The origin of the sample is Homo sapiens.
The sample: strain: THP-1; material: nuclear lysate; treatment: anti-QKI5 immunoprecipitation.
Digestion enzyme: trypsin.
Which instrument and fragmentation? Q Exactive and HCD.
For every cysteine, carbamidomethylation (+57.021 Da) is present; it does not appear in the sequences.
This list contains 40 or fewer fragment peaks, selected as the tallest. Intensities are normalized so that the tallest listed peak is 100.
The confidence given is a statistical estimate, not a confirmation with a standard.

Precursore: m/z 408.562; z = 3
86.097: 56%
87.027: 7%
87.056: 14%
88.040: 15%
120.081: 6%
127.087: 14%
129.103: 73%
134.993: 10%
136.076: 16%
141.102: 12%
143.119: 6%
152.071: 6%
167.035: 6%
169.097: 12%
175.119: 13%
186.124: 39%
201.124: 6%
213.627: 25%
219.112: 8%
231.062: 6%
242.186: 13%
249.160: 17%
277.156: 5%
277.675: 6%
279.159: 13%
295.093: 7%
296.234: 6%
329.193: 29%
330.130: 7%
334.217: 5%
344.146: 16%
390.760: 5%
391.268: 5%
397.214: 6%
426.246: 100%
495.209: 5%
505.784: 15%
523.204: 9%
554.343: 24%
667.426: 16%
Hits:
1) NVDDILKPPGR - 99%
Modified residues: none
Elemental formula: C53H90N16O17
Monoisotopic mass: 1222.6670 Da
Intensity explained: 62%
Protein: YLP motif-containing protein 1 (YLPM1, P49750)
Observed mass: 1222.664 Da
Residues the ladder does not order: N1-V2, P9-G10
Interpreted peaks:
86.097: 56% immonium L/I
87.027: 7% none
87.056: 14% a(1)
88.040: 15% immonium D
120.081: 6% none
127.087: 14% none
129.103: 73% none
134.993: 10% none
136.076: 16% none
141.102: 12% none
143.119: 6% none
152.071: 6% none
167.035: 6% none
169.097: 12% none
175.119: 13% y(1)
186.124: 39% a(2)
201.124: 6% none
213.627: 25% y(4)++
219.112: 8% none
231.062: 6% DD internal
242.186: 13% LK internal
249.160: 17% none
277.156: 5% none
277.675: 6% y(5)++
279.159: 13% none
295.093: 7% none
296.234: 6% none
329.193: 29% y(3)
330.130: 7% VDD internal
334.217: 5% y(6)++
344.146: 16% DDI internal
390.760: 5% y(7)++
391.268: 5% none
397.214: 6% none
426.246: 100% y(4)
495.209: 5% none
505.784: 15% y(9)++
523.204: 9% none
554.343: 24% y(5)
667.426: 16% y(6)